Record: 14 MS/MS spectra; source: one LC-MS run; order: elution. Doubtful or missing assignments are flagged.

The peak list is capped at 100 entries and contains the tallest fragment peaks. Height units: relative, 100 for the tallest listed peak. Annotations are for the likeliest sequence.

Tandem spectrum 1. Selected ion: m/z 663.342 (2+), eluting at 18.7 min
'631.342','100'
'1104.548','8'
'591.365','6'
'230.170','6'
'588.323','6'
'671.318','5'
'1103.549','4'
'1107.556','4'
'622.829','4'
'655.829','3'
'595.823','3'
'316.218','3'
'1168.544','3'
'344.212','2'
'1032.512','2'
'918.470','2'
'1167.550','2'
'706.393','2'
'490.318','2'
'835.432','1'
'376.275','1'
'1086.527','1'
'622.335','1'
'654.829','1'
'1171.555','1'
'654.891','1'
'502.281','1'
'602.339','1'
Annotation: [(230.170, "whole tag"), (316.218, "a(1)"), (344.212, "b(1)"), (376.275, "y(1)"), (490.318, "y(2)"), (591.365, "y(3)"), (631.342, "parent-CH4SO++"), (654.829, "parent-NH3++"), (671.318, "b(4)-CH4SO"), (706.393, "y(4)"), (835.432, "y(5)"), (918.470, "y(6)-CH4SO")]
Peptide: (+229.16)-NM(+15.99)EDTNK(+229.16)
Assignment confidence: high
Other contenders: none close

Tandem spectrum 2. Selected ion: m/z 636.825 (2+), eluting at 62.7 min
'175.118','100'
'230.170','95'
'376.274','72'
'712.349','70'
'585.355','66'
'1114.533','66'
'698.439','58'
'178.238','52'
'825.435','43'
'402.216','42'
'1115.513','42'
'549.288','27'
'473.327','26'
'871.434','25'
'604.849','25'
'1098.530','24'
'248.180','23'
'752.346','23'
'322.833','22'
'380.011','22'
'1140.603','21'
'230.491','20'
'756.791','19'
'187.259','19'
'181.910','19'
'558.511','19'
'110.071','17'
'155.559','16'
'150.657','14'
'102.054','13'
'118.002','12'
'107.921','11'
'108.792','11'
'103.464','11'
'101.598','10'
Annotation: [(175.118, "y(1)"), (230.170, "whole tag"), (402.216, "b(2)"), (549.288, "b(3)"), (712.349, "b(4)"), (825.435, "b(5)"), (871.434, "y(7)"), (1098.530, "b(8)")]
Peptide: (+229.16)-GDFYITGDR
Assignment confidence: very high
Other contenders: none close

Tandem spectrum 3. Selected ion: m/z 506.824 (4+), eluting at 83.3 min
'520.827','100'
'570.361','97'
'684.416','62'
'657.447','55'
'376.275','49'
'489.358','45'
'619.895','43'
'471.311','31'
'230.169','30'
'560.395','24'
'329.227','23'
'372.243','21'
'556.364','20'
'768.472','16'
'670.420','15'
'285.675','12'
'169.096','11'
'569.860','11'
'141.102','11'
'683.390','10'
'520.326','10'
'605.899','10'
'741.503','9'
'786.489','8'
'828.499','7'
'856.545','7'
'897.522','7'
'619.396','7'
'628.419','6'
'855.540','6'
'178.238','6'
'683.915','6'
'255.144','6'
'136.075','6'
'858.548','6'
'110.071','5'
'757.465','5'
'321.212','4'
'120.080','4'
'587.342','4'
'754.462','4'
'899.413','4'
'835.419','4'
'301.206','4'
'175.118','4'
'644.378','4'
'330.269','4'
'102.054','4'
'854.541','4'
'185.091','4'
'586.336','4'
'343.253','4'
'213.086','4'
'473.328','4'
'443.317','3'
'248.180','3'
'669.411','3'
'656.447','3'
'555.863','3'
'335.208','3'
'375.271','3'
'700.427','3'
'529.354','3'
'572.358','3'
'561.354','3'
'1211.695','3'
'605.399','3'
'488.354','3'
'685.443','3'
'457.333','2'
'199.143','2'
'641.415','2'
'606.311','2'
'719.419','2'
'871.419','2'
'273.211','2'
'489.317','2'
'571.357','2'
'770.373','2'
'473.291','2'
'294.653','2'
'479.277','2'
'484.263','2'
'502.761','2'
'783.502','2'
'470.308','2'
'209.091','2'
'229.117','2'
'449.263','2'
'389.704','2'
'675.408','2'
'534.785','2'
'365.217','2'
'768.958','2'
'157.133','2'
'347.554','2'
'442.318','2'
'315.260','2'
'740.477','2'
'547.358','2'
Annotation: [(102.054, "Imm-E"), (141.102, "internal PA-CO"), (169.096, "internal PA"), (185.091, "internal PD-CO"), (199.143, "internal VV"), (213.086, "internal PD"), (229.117, "internal VE"), (230.169, "whole tag"), (273.211, "a(1)"), (301.206, "b(1)"), (329.227, "y(4)++"), (372.243, "b(2)"), (376.275, "y(1)"), (443.317, "a(3)"), (457.333, "internal K(+229.16)V"), (471.311, "b(3)"), (473.291, "internal DK(+229.16)"), (489.358, "y(2)"), (520.827, "b(6)++"), (560.395, "y(3)"), (561.354, "b(7)-H2O++"), (570.361, "b(7)++"), (572.358, "internal DK(+229.16)V"), (619.895, "b(8)++"), (657.447, "y(4)"), (669.411, "internal VPDK(+229.16)"), (675.408, "b(9)-H2O++"), (683.390, "b(5)"), (684.416, "b(9)++"), (685.443, "internal K(+229.16)VVE"), (786.489, "y(5)"), (897.522, "internal PDK(+229.16)VVE")]
Peptide: (+229.16)-AAVPDK(+229.16)VVEPALK(+229.16)
Assignment confidence: very high
Other contenders: none close

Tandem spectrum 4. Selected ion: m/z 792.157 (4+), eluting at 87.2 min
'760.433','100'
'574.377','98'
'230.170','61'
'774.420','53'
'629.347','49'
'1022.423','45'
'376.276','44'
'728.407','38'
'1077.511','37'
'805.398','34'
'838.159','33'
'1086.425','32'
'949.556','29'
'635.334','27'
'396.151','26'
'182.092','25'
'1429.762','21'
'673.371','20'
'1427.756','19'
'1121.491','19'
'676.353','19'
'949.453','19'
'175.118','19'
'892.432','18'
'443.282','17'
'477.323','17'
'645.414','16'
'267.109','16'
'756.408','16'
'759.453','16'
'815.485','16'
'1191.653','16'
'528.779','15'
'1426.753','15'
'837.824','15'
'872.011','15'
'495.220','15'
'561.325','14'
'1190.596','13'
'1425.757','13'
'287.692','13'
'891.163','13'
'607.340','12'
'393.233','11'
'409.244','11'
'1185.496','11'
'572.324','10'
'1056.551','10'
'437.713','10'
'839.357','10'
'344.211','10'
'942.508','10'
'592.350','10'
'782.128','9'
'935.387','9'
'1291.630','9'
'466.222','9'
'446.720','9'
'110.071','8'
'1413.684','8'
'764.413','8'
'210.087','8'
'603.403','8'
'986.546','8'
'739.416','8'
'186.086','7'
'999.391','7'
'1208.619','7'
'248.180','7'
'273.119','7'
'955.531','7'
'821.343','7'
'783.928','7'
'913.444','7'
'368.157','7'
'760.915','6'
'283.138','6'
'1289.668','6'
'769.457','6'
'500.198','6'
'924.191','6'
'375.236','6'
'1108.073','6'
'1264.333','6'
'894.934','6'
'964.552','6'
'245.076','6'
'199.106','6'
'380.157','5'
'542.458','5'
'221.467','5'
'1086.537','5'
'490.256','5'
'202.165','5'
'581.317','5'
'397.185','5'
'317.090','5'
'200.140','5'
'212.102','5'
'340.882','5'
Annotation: [(212.102, "internal GGP"), (230.170, "whole tag"), (283.138, "internal PAN"), (287.692, "y(3)++"), (344.211, "b(1)"), (376.276, "y(1)"), (397.185, "internal PANN"), (443.282, "b(2)"), (477.323, "y(2)"), (572.324, "b(3)"), (574.377, "y(3)"), (645.414, "y(4)"), (673.371, "b(4)"), (756.408, "b(5)-H2O"), (759.453, "y(5)"), (774.420, "b(5)"), (942.508, "b(7)"), (1056.551, "b(8)"), (1413.684, "b(12)")]
Peptide: (+229.16)-NVETTPANNEGGPEQGPSVEGLNAPTK(+229.16)
Assignment confidence: very high
Other contenders: none close

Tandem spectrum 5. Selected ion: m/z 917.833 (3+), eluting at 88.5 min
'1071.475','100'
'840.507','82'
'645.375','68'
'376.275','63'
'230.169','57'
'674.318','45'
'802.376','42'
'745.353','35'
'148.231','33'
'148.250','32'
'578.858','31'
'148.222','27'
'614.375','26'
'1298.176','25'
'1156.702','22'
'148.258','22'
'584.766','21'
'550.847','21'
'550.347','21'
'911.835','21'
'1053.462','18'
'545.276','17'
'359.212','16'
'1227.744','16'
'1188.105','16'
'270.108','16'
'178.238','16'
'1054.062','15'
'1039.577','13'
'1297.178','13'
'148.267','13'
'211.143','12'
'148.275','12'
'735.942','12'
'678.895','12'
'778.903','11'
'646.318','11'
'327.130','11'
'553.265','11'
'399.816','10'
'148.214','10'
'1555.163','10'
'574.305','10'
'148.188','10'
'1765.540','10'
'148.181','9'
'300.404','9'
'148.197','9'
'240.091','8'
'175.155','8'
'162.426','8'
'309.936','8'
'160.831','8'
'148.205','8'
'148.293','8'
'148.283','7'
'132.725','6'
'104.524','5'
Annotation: no assignments
Peptide: not identified
Part of the spectrum fits: (+229.16)-EGEEAGPGDPLLEAGPK(+229.16)PGDK(+229.16), 3+, precursor 917.50. Ions: y(1) 376.275, b(3) 545.276, y(4) 645.375, b(4) 674.318, b(5) 745.353, b(6) 802.376, b(9) 1071.475, y(7) 1156.702, y(8) 1227.744

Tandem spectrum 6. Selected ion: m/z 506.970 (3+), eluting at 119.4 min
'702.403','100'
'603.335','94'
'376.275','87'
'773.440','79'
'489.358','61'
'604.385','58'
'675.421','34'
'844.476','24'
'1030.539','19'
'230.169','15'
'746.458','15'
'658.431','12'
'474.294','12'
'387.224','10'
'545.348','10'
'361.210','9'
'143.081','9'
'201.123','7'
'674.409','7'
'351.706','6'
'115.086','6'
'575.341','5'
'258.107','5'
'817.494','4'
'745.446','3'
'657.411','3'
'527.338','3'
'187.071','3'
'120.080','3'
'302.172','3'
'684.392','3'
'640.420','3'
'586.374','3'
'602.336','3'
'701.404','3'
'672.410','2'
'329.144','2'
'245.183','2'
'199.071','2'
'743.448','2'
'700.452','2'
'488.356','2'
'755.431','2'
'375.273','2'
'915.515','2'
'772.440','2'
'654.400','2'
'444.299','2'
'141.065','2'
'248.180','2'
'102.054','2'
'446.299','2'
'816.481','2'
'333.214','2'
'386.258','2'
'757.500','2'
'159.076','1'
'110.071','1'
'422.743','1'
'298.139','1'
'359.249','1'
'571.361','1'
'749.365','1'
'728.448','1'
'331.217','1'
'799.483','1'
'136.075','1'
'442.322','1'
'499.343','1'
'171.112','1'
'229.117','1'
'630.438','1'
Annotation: [(102.054, "Imm-E"), (115.086, "internal AA-CO"), (143.081, "internal AA"), (159.076, "internal AD-CO"), (171.112, "internal VA"), (187.071, "internal AD"), (201.123, "internal EV-CO"), (229.117, "internal EV"), (230.169, "whole tag"), (245.183, "y(2)++"), (258.107, "internal AAD"), (329.144, "internal AAAD"), (333.214, "a(1)"), (359.249, "y(1)-NH3"), (361.210, "b(1)"), (376.275, "y(1)"), (446.299, "a(2)"), (474.294, "b(2)"), (489.358, "y(2)"), (575.341, "a(3)"), (586.374, "y(3)-H2O"), (603.335, "b(3)"), (604.385, "y(3)"), (657.411, "y(4)-H2O"), (674.409, "a(4)"), (675.421, "y(4)"), (684.392, "b(4)-H2O"), (702.403, "b(4)"), (728.448, "y(5)-H2O"), (745.446, "a(5)"), (746.458, "y(5)"), (755.431, "b(5)-H2O"), (773.440, "b(5)"), (799.483, "y(6)-H2O"), (816.481, "a(6)"), (817.494, "y(6)"), (844.476, "b(6)"), (915.515, "b(7)"), (1030.539, "b(8)")]
Peptide: (+229.16)-MLEVAAADIK(+229.16)
Assignment confidence: very high
Other contenders: none close

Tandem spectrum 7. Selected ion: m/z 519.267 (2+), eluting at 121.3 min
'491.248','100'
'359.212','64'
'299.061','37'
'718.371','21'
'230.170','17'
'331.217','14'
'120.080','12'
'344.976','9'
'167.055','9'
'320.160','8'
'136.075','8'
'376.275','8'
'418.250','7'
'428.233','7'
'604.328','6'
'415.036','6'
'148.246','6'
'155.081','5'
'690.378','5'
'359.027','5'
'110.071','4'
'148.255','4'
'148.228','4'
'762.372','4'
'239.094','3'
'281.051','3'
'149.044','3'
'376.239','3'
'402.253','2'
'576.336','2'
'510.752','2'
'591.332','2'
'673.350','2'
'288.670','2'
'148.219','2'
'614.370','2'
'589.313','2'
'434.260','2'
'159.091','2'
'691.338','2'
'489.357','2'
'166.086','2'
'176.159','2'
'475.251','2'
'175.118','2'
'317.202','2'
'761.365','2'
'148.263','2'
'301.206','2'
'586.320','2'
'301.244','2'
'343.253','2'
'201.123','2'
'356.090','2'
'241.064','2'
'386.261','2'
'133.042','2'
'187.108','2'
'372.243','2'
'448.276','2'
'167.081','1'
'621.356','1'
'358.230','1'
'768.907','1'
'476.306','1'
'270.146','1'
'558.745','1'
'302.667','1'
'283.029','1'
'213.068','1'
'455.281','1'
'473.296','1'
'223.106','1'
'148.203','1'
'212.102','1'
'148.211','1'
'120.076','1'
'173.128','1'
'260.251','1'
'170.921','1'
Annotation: [(120.080, "Imm-F"), (159.091, "Imm-W"), (166.086, "y(1)"), (223.106, "y(2)"), (230.170, "whole tag"), (320.160, "y(3)"), (331.217, "b(1)"), (418.250, "b(2)"), (510.752, "parent-NH3++"), (576.336, "a(3)"), (586.320, "b(3)-H2O"), (604.328, "b(3)"), (690.378, "a(4)"), (718.371, "b(4)")]
Peptide: (+229.16)-TSWNPGF
Assignment confidence: very high
Other contenders: none close

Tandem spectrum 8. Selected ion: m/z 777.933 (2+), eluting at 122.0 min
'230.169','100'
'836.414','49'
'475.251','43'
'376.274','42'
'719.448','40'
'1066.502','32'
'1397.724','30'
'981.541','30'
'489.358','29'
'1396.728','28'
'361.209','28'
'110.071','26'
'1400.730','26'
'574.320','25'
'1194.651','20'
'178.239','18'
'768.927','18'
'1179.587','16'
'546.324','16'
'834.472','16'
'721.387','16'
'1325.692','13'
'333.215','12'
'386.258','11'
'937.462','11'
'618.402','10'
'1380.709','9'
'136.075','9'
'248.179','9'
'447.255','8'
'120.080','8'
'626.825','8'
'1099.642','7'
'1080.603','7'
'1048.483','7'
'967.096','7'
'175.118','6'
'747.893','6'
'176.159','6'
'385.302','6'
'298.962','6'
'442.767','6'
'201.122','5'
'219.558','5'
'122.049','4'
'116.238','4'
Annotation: [(120.080, "Imm-F"), (230.169, "whole tag"), (333.215, "a(1)"), (361.209, "b(1)"), (376.274, "y(1)"), (447.255, "a(2)"), (475.251, "b(2)"), (489.358, "y(2)"), (546.324, "a(3)"), (574.320, "b(3)"), (618.402, "y(3)"), (719.448, "y(4)"), (721.387, "b(4)"), (768.927, "parent-H2O++"), (834.472, "y(5)"), (836.414, "b(5)"), (937.462, "b(6)"), (981.541, "y(6)"), (1048.483, "b(7)-H2O"), (1066.502, "b(7)"), (1080.603, "y(7)"), (1179.587, "b(8)"), (1194.651, "y(8)")]
Peptide: (+229.16)-MNVFDTELK(+229.16)
Assignment confidence: very high
Other contenders: none close

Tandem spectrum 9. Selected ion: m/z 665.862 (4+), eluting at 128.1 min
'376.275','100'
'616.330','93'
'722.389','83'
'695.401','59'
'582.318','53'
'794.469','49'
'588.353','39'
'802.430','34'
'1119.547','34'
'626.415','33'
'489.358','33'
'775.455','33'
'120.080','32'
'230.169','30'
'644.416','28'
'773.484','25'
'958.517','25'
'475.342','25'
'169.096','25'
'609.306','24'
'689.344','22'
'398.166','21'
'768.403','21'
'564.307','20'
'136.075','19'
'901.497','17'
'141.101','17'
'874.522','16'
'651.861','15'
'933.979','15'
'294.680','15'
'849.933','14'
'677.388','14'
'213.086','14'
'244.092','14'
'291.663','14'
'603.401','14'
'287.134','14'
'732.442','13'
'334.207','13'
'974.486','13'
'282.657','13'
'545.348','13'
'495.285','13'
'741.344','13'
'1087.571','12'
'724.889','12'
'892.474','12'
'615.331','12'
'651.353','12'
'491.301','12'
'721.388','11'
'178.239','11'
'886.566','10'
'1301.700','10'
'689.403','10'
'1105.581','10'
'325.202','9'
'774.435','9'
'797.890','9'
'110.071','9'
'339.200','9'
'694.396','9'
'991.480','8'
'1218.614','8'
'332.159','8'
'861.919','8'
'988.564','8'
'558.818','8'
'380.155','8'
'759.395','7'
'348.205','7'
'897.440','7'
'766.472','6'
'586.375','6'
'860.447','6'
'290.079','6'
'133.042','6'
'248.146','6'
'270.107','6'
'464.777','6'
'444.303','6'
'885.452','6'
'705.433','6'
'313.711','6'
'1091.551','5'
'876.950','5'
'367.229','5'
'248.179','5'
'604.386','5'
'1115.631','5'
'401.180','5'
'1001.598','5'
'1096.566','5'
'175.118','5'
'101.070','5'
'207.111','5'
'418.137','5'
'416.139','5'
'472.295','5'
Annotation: [(110.071, "Imm-H"), (120.080, "Imm-F"), (136.075, "Imm-Y"), (230.169, "whole tag"), (248.146, "b(3)++"), (282.657, "b(4)-H2O++"), (291.663, "b(4)++"), (313.711, "y(3)++"), (332.159, "internal PAY"), (339.200, "b(5)-H2O++"), (348.205, "b(5)++"), (367.229, "b(1)"), (376.275, "y(1)"), (416.139, "internal GEND"), (489.358, "y(2)"), (495.285, "b(3)"), (564.307, "b(4)-H2O"), (582.318, "b(4)"), (626.415, "y(3)"), (651.353, "y(9)++"), (651.861, "y(9)++ isotope"), (677.388, "b(5)-H2O"), (695.401, "b(5)"), (724.889, "y(10)++"), (759.395, "y(11)-H2O++"), (766.472, "a(6)"), (768.403, "y(11)++"), (773.484, "y(4)"), (794.469, "b(6)"), (849.933, "y(12)++"), (885.452, "y(13)++"), (886.566, "y(5)"), (933.979, "y(14)++"), (1001.598, "y(6)"), (1115.631, "y(7)"), (1301.700, "y(9)")]
Peptide: (+229.16)-HGASLVPAYSFGENDIFHLK(+229.16)
Assignment confidence: very high
Other contenders: none close
Looks chimeric with: (+229.16)-EIC(+57.02)GLVGFC(+57.02)EQVK(+229.16), 3+, precursor 666.36. Ions: b(2) 472.295, y(2) 475.342, y(3) 603.401, b(4) 689.344, y(4) 732.442, b(5) 802.430, y(5) 892.474, b(6) 901.497, b(7) 958.517, y(7) 1096.566, b(8) 1105.581

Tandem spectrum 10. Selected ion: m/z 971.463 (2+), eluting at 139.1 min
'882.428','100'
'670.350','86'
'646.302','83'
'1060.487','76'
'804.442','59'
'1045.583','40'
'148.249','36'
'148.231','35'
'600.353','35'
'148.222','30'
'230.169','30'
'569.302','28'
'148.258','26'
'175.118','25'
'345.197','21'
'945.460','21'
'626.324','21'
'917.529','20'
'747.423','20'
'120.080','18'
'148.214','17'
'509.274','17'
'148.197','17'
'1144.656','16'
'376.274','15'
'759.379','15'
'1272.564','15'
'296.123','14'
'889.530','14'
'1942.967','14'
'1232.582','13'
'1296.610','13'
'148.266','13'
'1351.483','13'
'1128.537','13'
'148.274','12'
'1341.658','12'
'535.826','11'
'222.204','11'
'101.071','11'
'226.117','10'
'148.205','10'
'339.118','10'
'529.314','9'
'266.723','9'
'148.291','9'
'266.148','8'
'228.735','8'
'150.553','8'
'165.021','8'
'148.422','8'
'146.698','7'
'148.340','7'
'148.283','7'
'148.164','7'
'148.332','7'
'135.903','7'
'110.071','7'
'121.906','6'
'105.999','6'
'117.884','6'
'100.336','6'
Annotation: [(175.118, "y(1)"), (230.169, "whole tag"), (266.148, "internal PPA"), (345.197, "b(1)"), (569.302, "y(5)"), (646.302, "b(3)"), (670.350, "y(6)"), (759.379, "b(4)"), (882.428, "y(8)"), (945.460, "b(5)"), (1060.487, "b(6)"), (1272.564, "b(8)"), (1296.610, "y(11)")]
Peptide: (+229.16)-DWDLWDPDTPPAER
Assignment confidence: very high
Other contenders: none close

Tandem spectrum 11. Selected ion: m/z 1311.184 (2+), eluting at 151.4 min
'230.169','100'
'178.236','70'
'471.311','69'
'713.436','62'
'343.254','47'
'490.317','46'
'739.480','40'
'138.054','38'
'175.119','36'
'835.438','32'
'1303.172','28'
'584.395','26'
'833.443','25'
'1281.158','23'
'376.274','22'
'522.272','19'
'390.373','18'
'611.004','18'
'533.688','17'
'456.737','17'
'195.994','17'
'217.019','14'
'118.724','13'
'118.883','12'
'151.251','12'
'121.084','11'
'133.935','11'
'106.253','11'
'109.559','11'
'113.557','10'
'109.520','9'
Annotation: [(175.119, "y(1)"), (230.169, "whole tag"), (343.254, "b(1)"), (471.311, "b(2)"), (584.395, "b(3)"), (713.436, "b(4)"), (739.480, "y(7)")]
Peptide: (+229.16)-LQLEYC(+57.02)NLTAASC(+57.02)EPLAAVLR
Assignment confidence: high
Other contenders: none close

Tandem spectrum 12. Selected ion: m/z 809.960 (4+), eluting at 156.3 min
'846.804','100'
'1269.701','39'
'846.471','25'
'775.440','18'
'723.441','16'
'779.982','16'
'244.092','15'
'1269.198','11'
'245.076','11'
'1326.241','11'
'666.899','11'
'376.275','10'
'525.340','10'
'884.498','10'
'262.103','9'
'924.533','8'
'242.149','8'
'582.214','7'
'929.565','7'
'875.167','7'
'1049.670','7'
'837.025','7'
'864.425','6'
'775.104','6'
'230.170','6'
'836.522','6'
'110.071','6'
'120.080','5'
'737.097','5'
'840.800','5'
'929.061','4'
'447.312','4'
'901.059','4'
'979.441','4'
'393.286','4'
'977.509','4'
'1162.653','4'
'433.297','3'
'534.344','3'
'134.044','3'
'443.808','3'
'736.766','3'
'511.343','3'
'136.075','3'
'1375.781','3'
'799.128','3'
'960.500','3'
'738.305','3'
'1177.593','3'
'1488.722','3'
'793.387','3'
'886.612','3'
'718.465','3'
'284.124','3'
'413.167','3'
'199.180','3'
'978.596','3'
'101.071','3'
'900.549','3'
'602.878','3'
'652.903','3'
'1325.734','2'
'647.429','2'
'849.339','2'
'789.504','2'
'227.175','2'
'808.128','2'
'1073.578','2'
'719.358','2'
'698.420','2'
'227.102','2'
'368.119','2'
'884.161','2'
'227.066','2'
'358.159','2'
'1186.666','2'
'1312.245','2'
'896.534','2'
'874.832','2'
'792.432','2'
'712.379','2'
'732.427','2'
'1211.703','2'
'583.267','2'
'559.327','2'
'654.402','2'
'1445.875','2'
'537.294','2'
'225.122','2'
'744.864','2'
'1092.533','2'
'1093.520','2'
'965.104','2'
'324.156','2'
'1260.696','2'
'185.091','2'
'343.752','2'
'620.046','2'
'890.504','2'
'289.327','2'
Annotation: [(101.071, "Imm-Q"), (110.071, "Imm-H"), (134.044, "y(1)"), (136.075, "Imm-Y"), (230.170, "whole tag"), (244.092, "y(2)-H2O"), (245.076, "y(2)-NH3"), (262.103, "y(2)"), (284.124, "internal PGE"), (343.752, "b(2)++"), (358.159, "y(3)-NH3"), (368.119, "internal HDD"), (393.286, "b(3)++"), (443.808, "b(4)++"), (525.340, "b(5)++"), (666.899, "b(8)++"), (698.420, "b(15)+++"), (719.358, "y(13)++"), (723.441, "b(9)++"), (736.766, "b(16)+++"), (737.097, "b(16)+++ isotope"), (775.104, "b(17)+++"), (779.982, "b(10)++"), (808.128, "b(18)+++"), (836.522, "b(11)++"), (837.025, "b(11)++ isotope"), (846.471, "b(19)+++"), (884.161, "b(20)+++"), (886.612, "b(4)"), (900.549, "b(12)++"), (929.061, "b(13)++"), (929.565, "b(13)++ isotope"), (978.596, "b(14)++"), (1049.670, "b(5)"), (1260.696, "b(19)-NH3++"), (1269.198, "b(19)++"), (1325.734, "b(20)++"), (1445.875, "b(9)")]
Peptide: (+229.16)-K(+229.16)VVTYPGELLLQGVHDDVDIVLLQD
Assignment confidence: very high
Other contenders: none close

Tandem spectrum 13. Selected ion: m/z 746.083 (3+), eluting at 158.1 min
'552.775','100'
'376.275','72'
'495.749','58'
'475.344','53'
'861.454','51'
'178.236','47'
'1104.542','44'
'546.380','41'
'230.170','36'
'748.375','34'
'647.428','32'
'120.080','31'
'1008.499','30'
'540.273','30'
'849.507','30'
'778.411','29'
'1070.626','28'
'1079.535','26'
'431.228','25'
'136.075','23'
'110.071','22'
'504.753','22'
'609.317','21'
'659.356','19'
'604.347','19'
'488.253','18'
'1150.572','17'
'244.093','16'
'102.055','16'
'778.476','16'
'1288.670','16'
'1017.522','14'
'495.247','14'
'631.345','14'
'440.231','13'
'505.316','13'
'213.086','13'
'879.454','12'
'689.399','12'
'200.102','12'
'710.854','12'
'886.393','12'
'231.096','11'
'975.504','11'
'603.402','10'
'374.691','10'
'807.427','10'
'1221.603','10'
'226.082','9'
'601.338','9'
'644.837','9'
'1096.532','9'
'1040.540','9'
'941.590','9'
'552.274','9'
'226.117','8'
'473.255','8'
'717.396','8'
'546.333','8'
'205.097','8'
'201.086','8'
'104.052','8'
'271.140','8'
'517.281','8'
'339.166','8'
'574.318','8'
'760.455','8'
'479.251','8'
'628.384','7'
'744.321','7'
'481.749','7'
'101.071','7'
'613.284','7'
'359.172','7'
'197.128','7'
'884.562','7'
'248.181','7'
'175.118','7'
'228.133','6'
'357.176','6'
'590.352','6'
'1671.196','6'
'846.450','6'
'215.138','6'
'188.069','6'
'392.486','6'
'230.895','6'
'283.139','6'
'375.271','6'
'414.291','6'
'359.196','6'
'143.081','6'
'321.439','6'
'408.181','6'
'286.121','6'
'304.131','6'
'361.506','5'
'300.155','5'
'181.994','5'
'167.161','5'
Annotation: [(102.055, "Imm-E"), (104.052, "Imm-M"), (230.170, "whole tag"), (286.121, "internal AMT-H2O"), (304.131, "internal AMT"), (339.166, "internal INE-H2O"), (357.176, "internal INE"), (376.275, "y(1)"), (475.344, "y(2)"), (546.380, "y(3)"), (601.338, "b(3)"), (647.428, "y(4)"), (748.375, "b(4)"), (760.455, "y(5)-H2O"), (778.476, "y(5)"), (849.507, "y(6)"), (861.454, "b(5)"), (975.504, "b(6)"), (1040.540, "b(7)-CH4SO"), (1104.542, "b(7)"), (1288.670, "b(9)")]
Peptide: (+229.16)-LEEM(+15.99)INELAVAMTAVK(+229.16)
Assignment confidence: very high
Other contenders: none close

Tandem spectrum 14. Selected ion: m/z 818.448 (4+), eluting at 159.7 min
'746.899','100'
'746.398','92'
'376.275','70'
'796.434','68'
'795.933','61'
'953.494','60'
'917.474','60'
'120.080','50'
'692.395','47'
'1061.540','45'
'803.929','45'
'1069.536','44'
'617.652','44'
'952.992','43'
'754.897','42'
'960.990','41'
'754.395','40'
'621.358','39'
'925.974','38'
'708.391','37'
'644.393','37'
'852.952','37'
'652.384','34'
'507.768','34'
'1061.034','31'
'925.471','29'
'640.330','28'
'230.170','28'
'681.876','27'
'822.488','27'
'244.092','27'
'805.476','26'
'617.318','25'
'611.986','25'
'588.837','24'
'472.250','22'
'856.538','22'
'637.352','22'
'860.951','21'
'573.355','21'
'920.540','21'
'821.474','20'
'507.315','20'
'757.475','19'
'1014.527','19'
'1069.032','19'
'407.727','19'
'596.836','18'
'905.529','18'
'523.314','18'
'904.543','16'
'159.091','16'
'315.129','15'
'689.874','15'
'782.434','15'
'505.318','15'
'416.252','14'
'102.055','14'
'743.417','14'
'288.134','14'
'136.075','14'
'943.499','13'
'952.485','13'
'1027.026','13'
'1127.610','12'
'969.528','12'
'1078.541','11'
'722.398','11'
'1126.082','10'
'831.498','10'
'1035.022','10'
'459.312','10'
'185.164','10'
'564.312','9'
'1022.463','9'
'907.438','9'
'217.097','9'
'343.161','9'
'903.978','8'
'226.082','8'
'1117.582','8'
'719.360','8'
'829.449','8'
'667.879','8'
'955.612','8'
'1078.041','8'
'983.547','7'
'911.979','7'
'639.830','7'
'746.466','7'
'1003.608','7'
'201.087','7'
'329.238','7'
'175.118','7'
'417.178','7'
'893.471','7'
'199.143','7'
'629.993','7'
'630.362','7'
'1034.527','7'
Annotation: [(102.055, "Imm-E"), (120.080, "Imm-F"), (159.091, "Imm-W"), (230.170, "whole tag"), (315.129, "internal NEA"), (343.161, "internal EVN"), (376.275, "y(1)"), (416.252, "b(3)++"), (507.315, "y(2)"), (523.314, "b(5)++"), (596.836, "b(6)++"), (621.358, "y(3)"), (689.874, "b(7)++"), (692.395, "y(4)"), (754.395, "b(8)++"), (754.897, "b(8)++ isotope"), (803.929, "b(9)++"), (805.476, "y(5)"), (831.498, "b(3)"), (860.951, "b(10)++"), (904.543, "y(6)"), (925.471, "b(11)++"), (925.974, "b(11)++ isotope"), (952.485, "b(12)-NH3++"), (960.990, "b(12)++"), (1003.608, "y(7)"), (1034.527, "b(13)++"), (1035.022, "b(13)++ isotope"), (1069.032, "b(14)-H2O++"), (1069.536, "b(14)-NH3++"), (1078.041, "b(14)++"), (1078.541, "b(14)++ isotope")]
Peptide: (+229.16)-K(+229.16)EDITM(+15.99)WEVNEAFSLVVLANMK(+229.16)
Assignment confidence: very high
Other contenders: none close

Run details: Derived from Felis catus. Sample conditions: material: kidney cortex. Digested with trypsin. The instrument was Orbitrap Fusion Lumos.